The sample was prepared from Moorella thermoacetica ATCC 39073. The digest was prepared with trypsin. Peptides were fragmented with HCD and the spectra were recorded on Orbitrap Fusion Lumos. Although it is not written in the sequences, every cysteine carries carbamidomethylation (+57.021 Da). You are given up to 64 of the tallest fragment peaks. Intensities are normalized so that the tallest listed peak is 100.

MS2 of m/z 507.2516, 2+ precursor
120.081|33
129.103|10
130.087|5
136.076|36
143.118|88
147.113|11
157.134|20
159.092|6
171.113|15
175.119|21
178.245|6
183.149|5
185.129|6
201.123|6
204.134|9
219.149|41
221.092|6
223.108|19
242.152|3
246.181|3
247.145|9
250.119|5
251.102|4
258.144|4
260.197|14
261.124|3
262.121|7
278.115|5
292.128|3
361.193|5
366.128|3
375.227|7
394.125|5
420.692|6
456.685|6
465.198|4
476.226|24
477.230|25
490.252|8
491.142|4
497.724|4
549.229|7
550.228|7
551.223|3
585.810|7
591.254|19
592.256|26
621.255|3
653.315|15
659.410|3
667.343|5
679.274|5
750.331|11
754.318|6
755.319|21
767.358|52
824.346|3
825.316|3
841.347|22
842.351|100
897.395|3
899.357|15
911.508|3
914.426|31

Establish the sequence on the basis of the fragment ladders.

The precursor at m/z 507.2516 with charge 2+ has a neutral mass of 1012.489 Da.

In the y series, reading runs from the C-terminus and begins at water plus a proton (19.018):
y1 147.113: +128.095 = K
y2 260.197: +113.084 = L/I
y3 375.227: +115.030 = D
y4 490.252: +115.025 = D
y5 653.315: +163.063 = Y
y6 767.358: +114.043 = N
y7 914.426: +147.068 = F
Delta (MH+ - last y): 99.07 = V

The match is the peptide VFNYDDLK. Its calculated mass is 1012.487 Da. Note that the steps do not separate L from I.

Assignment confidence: 0.99
Fragment ions: y1 (147.113), y2 (260.197), y3 (375.227), y4 (490.252), y5 (653.315), y6 (767.358), y7 (914.426), b2 (247.145), y1-H2O (129.103), y1-NH3 (130.087), y6-NH3 (750.331), y7-NH3 (897.395), a2 (219.149), YDD internal (394.125), imm F (120.081), imm Y (136.076)